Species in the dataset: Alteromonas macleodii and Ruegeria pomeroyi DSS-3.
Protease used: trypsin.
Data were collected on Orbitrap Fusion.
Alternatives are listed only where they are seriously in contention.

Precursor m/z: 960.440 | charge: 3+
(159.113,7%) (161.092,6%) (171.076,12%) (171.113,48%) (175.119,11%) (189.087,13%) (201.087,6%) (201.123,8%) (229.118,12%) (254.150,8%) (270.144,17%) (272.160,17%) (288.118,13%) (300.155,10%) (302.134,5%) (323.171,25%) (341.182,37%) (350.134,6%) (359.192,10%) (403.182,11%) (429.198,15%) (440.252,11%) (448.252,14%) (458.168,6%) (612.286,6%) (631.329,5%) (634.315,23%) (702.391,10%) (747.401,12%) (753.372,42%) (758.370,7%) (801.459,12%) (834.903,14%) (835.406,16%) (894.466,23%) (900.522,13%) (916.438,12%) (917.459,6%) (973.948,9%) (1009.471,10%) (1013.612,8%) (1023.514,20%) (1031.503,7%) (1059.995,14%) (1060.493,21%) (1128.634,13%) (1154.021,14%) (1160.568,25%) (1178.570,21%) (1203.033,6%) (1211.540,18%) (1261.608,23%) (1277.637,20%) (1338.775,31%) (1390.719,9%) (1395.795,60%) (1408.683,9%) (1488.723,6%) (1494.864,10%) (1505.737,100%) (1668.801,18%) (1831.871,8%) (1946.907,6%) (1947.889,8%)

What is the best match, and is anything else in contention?
AVTSVDGMTADYYPFTHEFLGETATR, high

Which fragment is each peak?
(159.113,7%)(?) (161.092,6%)(internal TS-28) (171.076,12%)(internal TS-18) (171.113,48%)(b2) (175.119,11%)(y1) (189.087,13%)(internal TS) (201.087,6%)(?) (201.123,8%)(internal VT) (229.118,12%)(?) (254.150,8%)(b3-18) (270.144,17%)(?) (272.160,17%)(b3) (288.118,13%)(internal TAD) (300.155,10%)(internal LGE) (302.134,5%)(internal SVD) (323.171,25%)(?) (341.182,37%)(b4-18) (350.134,6%)(internal ADY) (359.192,10%)(b4) (403.182,11%)(internal TSVD) (429.198,15%)(?) (440.252,11%)(b5-18) (448.252,14%)(y4) (458.168,6%)(?) (612.286,6%)(?) (631.329,5%)(?) (634.315,23%)(y6) (702.391,10%)(?) (747.401,12%)(y7) (753.372,42%)(y13(2+)) (758.370,7%)(?) (801.459,12%)(?) (834.903,14%)(y14(2+)) (835.406,16%)(y14(2+) isotope) (894.466,23%)(y8) (900.522,13%)(?) (916.438,12%)(y15(2+)) (917.459,6%)(?) (973.948,9%)(y16(2+)) (1009.471,10%)(y17(2+)) (1013.612,8%)(?) (1023.514,20%)(y9) (1031.503,7%)(?) (1059.995,14%)(y18(2+)) (1060.493,21%)(y18(2+) isotope) (1128.634,13%)(?) (1154.021,14%)(y20(2+)) (1160.568,25%)(y10) (1178.570,21%)(?) (1203.033,6%)(y21-17(2+)) (1211.540,18%)(?) (1261.608,23%)(y11) (1277.637,20%)(?) (1338.775,31%)(?) (1390.719,9%)(?) (1395.795,60%)(?) (1408.683,9%)(y12) (1488.723,6%)(y13-17) (1494.864,10%)(?) (1505.737,100%)(y13) (1668.801,18%)(y14) (1831.871,8%)(y15) (1946.907,6%)(y16) (1947.889,8%)(?)